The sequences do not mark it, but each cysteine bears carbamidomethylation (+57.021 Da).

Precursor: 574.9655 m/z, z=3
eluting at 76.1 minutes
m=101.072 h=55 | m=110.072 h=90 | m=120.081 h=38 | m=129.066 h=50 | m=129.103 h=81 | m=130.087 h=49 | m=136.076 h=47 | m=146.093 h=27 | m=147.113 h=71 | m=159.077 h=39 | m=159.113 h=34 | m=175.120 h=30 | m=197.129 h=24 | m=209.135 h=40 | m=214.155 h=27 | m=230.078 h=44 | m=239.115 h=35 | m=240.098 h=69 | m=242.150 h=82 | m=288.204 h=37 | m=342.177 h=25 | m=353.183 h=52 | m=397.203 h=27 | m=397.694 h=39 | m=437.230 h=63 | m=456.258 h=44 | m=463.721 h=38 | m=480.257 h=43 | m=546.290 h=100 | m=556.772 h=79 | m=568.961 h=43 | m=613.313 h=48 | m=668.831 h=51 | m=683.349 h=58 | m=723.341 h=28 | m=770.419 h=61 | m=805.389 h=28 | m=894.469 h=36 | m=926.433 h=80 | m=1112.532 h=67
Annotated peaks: 546.290 is y5, 110.072 is immonium H, 242.150 is int(QL), 129.103 is y1-H2O, 926.433 is y8, 556.772 is y10(2+), 147.113 is y1, 240.098 is b2-NH3, 1112.532 is y10, 683.349 is y6, 101.072 is a1, 353.183 is b3-NH3, 668.831 is y12-NH3(2+), 130.087 is y1-NH3, 613.313 is y11(2+), 230.078 is int(DN), 480.257 is b4-H2O, 568.961 is precursor-H2O(3+), 397.694 is y7-NH3(2+), 463.721 is y8(2+), 894.469 is b8-H2O, 239.115 is b2-H2O, 723.341 is b13-H2O(2+), 397.203 is y7-H2O(2+), 214.155 is int(QL-CO), 342.177 is y6(2+)
Top candidate: QQLQISVDQHGDNLK
Match confidence: 90%
Modifications: none; Molecular formula: C72H119N23O26; Calculated mass: 1721.8697 Da; Precursor mass error: +2.9 ppm; Share of listed intensity explained: 72%; Source protein: Keratin, type II cytoskeletal 4 (KRT4, P19013); Location: 335-349; Measured neutral mass: 1721.875 Da; Residues the ladder does not order: Q1-Q4, S6-V7, D8-Q9, G11-L14

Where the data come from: Material from Homo sapiens was analysed. Sample conditions: material: stimulated saliva; extract: LysC and trypsin digest; method: nano-LC C18 reversed phase, Q Exactive HF, top12 DDA HCD. For these spectra the fragmentation method was HCD.